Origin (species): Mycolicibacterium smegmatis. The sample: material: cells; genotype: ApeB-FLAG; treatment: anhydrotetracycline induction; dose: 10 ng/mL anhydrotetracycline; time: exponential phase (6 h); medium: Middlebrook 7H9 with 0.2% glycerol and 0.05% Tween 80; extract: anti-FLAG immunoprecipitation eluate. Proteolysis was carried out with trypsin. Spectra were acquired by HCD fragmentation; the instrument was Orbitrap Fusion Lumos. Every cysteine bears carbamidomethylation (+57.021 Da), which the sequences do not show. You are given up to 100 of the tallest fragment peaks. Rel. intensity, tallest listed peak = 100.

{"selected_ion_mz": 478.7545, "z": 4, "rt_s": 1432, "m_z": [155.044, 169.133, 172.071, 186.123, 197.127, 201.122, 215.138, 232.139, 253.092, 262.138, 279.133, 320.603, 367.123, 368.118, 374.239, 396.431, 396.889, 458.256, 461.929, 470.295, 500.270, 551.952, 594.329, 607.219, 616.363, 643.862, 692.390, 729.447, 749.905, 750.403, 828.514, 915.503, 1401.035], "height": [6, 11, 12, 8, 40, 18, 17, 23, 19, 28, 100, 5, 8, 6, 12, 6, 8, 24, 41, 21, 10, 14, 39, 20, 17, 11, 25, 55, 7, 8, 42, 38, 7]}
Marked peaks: 232.139 y2; 915.503 y8; 458.256 y8^2; 594.329 y11^2; 643.862 y12^2; 692.390 y13^2; 461.929 y13^3; 749.905 y14^2; 500.270 y14^3; 215.138 a2; 750.403 y14^2 M+1
Suggested sequence: ELGNDPVSGKPMVIKDGR (90%)
PTMs: none | Monoisotopic mass: 1910.9884 Da | Explained intensity: 34% | Cleavages seen: 6 of 17 | Organism: Mycolicibacterium smegmatis | Stretches of unproven order: E1-N4, S8-K10, P11-D16, G17-R18